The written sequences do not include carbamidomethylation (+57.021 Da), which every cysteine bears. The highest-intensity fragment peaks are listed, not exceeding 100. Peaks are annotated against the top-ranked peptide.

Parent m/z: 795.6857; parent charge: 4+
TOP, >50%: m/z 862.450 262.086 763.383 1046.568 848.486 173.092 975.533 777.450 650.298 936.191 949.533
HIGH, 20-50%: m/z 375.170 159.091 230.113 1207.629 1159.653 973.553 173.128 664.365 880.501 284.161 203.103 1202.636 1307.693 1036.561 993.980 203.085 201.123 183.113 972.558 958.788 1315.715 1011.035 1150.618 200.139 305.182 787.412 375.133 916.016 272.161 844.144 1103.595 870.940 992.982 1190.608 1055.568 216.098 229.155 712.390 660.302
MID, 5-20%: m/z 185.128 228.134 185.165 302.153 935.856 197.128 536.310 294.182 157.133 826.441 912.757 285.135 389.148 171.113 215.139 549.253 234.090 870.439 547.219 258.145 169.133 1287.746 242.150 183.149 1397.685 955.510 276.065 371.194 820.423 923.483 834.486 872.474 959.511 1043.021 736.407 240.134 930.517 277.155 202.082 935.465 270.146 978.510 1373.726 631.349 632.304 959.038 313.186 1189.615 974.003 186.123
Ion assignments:
* 305.182 = y3
* 549.253 = y5
* 650.298 = y6
* 763.383 = y7
* 862.450 = y8
* 975.533 = y9
* 1046.568 = y10
* 1159.653 = y11
* 1287.746 = y12
* 935.856 = y25^3
* 973.553 = y26^3
* 262.086 = b2
* 375.170 = b3
* 1011.035 = b17^2
* 844.144 = b22^3
* 200.139 = y2-H2O
* 201.123 = y2-NH3
* 234.090 = a2
* 936.191 = y25^3 13C
Candidates:
  TCLYLTQKELNKSALEKLAIVLTEDSAK [90%]
Chemical formula: C140H239N35O46S
Theoretical neutral mass: 3178.7159 Da
Precursor error: -0.7 ppm
Bond coverage: 11 of 27
Measured neutral mass: 3178.714 Da
Order not fixed by the main ion series: T1-C2, Y4-E16, E24-D25, S26-K28
Further peaks fit a co-eluting peptide: TAVCDIPPRGLKM(ox)SATFIGNSTAIQELFK, charge 4, m/z 796.16; its peaks: b2 173.092, b3 272.161, y2 294.182, y4 536.310, b5 547.219, b6 660.302, y5 664.365, y6 777.450, y7 848.486, y8 949.533, y9 1036.561, y11 1207.629

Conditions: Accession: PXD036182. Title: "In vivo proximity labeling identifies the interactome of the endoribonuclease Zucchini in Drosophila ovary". The material is from Drosophila melanogaster. Peptides were produced with trypsin as the protease. Acquisition details: instrument Orbitrap Eclipse, fragmentation HCD.